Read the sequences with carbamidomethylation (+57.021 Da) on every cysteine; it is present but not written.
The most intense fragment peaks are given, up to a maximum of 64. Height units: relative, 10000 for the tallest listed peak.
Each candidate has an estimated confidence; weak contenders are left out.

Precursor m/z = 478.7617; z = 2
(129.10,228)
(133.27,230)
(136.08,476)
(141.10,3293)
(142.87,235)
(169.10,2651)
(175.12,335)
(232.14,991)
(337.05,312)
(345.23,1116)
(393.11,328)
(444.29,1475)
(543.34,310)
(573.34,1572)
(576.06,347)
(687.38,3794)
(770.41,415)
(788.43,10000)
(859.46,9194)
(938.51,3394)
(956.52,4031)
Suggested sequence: PATNEVIGR (0.99)
Formula: C40H69N13O14
Calculated monoisotopic mass: 955.5087 Da
Share of listed intensity explained: 87%
Bonds covered: 8 of 8
Neutral mass: 955.509 Da
Order not shown by the fragments: none
Assignments: a2 (141.10), b2 (169.10), y1 (175.12), y2 (232.14), y3 (345.23), y4 (444.29), y5 (573.34), y6 (687.38), y7-H2O (770.41), y7 (788.43), y8 (859.46), precursor (956.52)

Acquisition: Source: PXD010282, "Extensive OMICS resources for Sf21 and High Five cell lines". The study covers Spodoptera frugiperda and Trichoplusia ni. Recorded for this sample: strain: High Five; material: cells; extract: tryptic peptides, high pH reversed-phase prefractionated; method: MaxQuant Andromeda peak list, HCD FTMS. The peptides come from proteins digested with trypsin. Multiply charged fragments may be listed at their singly charged m/z, since the data were charge-deconvoluted.